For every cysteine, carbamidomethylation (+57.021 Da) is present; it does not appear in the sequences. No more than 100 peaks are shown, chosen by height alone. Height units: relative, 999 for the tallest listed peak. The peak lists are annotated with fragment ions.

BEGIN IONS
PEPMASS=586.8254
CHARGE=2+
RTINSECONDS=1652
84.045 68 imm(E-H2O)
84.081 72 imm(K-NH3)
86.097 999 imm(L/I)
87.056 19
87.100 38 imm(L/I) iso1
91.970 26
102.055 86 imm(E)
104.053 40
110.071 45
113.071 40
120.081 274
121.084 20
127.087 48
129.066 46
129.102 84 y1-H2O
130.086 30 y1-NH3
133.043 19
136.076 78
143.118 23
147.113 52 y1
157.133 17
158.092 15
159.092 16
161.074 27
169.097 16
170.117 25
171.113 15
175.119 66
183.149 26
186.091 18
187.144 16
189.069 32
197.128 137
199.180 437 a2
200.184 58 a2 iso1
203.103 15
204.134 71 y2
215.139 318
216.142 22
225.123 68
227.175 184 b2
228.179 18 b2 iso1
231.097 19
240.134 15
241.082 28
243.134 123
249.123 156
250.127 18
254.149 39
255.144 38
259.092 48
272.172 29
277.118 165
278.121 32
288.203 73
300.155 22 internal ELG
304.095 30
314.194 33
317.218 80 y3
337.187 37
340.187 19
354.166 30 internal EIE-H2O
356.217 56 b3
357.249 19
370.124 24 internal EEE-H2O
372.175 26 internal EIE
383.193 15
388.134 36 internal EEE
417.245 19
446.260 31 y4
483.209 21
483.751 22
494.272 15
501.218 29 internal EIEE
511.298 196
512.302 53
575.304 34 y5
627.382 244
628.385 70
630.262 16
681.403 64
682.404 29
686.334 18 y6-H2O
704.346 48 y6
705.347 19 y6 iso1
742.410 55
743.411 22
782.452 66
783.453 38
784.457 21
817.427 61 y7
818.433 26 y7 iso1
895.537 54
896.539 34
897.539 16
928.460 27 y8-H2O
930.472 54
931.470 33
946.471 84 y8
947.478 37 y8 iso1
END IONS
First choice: LLEIEEELGK [almost certain, 99%]
Theoretical neutral mass: 1171.6336 Da; Precursor mass error: +2.2 ppm; Matched intensity: 44%; Cleavages seen: 8 of 9

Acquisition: Proteins were cut into peptides with trypsin. Note that the data were acquired on Q Exactive with HCD fragmentation.